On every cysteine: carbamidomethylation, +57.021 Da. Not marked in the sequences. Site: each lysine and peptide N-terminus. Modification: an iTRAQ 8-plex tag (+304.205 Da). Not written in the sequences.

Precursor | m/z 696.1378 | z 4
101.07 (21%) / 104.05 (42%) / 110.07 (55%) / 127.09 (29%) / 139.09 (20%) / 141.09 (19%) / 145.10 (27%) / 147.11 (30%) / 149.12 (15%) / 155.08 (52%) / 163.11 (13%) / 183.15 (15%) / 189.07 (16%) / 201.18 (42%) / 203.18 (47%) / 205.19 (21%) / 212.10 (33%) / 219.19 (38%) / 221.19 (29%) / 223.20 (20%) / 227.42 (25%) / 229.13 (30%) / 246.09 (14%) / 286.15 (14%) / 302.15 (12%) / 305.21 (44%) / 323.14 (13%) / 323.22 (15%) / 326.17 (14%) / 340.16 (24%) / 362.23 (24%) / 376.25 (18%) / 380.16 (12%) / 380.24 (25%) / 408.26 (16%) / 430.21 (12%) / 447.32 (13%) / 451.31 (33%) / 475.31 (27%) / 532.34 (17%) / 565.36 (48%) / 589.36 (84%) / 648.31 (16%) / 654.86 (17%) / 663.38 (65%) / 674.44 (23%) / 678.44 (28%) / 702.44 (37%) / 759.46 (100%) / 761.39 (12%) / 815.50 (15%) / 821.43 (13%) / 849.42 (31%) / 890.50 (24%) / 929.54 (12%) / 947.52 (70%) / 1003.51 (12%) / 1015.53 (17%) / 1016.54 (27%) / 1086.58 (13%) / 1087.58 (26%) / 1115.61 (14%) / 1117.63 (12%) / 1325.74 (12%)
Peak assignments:
m/z 451.31: y1
m/z 565.36: y2
m/z 678.44: y3
m/z 815.50: y4
m/z 408.26: y4²⁺
m/z 929.54: y5
m/z 1115.61: y7
m/z 1325.74: y9
m/z 663.38: y9²⁺
m/z 362.23: b1
m/z 475.31: b2
m/z 532.34: b3
m/z 589.36: b4
m/z 702.44: b5
m/z 759.46: b6
m/z 890.50: b7
m/z 947.52: b8
m/z 1117.63: b10
m/z 654.86: y9-NH3²⁺
m/z 1003.51: y17-NH3²⁺
m/z 447.32: a2
m/z 674.44: a5
m/z 127.09: int(GP-CO)
m/z 155.08: int(GP)
m/z 189.07: int(GM)
m/z 212.10: int(GPG)
m/z 246.09: int(GMG)
m/z 302.15: int(IGM)
m/z 340.16: int(PGGQ)
m/z 648.31: int(PIDANH)
m/z 101.07: Imm-Q
m/z 104.05: Imm-M
m/z 110.07: Imm-H
m/z 305.21: whole tag
Candidate: GLGGIGMGLGPGGQPIDANHLNK [99%]
PTMs: only the fixed ones
Theoretical neutral mass: 2780.5217 Da
Error: +0.1 ppm
Bond coverage: 16 of 22
Neutral mass: 2780.522 Da
Cleavage: one end was not made by the enzyme

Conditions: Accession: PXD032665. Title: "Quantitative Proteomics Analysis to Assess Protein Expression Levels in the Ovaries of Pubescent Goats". Sample source (organism): Capra hircus. Recorded for this sample: strain: Anhui white goat; material: ovary; itraq mix: prepubertal and pubertal ovaries. Digestion of the proteins employed trypsin. Run on Q Exactive HF.